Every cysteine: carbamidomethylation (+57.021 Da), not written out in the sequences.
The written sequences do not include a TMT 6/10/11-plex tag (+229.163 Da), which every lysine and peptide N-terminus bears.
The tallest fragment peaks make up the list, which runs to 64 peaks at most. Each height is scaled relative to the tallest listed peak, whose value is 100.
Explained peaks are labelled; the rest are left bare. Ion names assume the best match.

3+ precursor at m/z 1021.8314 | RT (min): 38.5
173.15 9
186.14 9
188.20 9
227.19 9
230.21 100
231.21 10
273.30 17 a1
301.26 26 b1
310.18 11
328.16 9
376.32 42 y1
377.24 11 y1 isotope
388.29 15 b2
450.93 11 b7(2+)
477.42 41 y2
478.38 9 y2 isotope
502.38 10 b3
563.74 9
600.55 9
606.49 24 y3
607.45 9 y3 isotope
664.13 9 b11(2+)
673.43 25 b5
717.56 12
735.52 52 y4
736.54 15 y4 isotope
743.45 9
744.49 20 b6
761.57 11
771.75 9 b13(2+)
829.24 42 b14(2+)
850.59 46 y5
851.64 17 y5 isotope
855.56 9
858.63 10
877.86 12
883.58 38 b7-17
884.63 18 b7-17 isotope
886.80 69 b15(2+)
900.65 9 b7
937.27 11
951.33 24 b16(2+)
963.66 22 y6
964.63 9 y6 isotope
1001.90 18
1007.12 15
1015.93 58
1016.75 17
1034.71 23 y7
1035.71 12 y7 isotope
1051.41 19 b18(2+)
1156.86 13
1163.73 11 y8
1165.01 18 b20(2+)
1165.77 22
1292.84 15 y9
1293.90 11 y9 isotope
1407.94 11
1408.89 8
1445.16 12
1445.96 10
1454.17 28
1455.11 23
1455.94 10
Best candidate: ASNGNARPETVTNDDEEALDEETK
Confidence: 99%
Modified residues: only the fixed ones; Theoretical neutral mass: 3062.4682 Da; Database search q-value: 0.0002; From protein: RNA-binding protein 25 (RBM25, P49756); Protein positions: 178-201; Measured neutral mass: 3062.472 Da; Order taken from the database: G4-N5, P8-V11, T12-N13

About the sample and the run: Organism(s): Homo sapiens. Proteins were cut into peptides with trypsin. The fragmentation method was HCD, and the measurements were made on Orbitrap Fusion. The fragment scans are low resolution (about ±0.5 m/z).